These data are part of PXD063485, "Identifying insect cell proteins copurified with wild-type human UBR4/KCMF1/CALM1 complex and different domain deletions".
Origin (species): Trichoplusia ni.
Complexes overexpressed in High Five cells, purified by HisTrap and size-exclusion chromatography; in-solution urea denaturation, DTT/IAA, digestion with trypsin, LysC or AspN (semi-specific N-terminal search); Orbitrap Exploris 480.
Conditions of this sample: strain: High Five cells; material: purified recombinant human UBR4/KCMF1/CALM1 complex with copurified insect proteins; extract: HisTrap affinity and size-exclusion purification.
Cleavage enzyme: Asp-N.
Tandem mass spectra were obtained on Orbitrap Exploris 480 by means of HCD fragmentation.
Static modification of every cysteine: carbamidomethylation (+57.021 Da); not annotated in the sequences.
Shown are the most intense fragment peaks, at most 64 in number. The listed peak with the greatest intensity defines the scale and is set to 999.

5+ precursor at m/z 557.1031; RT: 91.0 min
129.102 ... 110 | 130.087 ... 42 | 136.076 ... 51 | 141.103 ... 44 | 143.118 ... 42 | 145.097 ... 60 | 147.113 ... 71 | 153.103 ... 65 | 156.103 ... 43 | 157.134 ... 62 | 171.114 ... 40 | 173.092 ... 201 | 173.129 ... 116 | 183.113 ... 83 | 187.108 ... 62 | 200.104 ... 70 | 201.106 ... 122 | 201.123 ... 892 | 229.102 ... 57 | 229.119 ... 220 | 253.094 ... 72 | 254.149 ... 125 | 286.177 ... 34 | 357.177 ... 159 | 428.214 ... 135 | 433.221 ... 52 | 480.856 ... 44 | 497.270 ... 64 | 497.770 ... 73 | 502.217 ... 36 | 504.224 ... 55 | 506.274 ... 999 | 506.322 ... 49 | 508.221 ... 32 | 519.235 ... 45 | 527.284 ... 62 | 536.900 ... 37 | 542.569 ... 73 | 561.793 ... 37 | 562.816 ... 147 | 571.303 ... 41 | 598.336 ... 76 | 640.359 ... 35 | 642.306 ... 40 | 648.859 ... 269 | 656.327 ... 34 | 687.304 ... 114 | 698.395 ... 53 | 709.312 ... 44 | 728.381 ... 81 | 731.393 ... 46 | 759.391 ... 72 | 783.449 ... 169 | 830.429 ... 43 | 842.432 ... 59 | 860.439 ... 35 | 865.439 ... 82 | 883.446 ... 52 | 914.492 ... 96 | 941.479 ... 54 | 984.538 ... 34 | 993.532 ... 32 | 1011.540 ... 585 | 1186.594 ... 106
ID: DIQAVESKLSDVTVTAIPMSGKNIHK (99%)
Chemical formula: C120H205N33O40S
Calculated monoisotopic mass: 2780.4742 Da
Protein: methylated diphthine methylhydrolase (LOC113492194, A0A7E5VAP7)
Location: 5-30
Observed mass: 2780.479 Da
Order taken from the database: D1-I2, S7-L9, S10-D11, V12-T13, S20-H25
Peak annotations: [(506.274, "y9++"), (201.123, "a2"), (1011.540, "y9"), (648.859, "y12++"), (229.119, "b2"), (173.092, "internal TA"), (783.449, "y7"), (357.177, "b3"), (562.816, "y10++"), (428.214, "b4"), (201.106, "internal PM-CO"), (129.102, "y1-H2O"), (1186.594, "b11"), (914.492, "y8"), (598.336, "y11++"), (497.770, "y9-H2O++ iso1"), (147.113, "y1"), (200.104, "internal QA"), (497.270, "y9-H2O++"), (527.284, "b5"), (145.097, "internal TA-CO"), (229.102, "internal PM"), (698.395, "y13++"), (143.118, "internal AV-CO"), (130.087, "y1-NH3"), (171.114, "internal AV"), (286.177, "internal TAI"), (984.538, "b9"), (656.327, "b6"), (993.532, "y9-H2O")]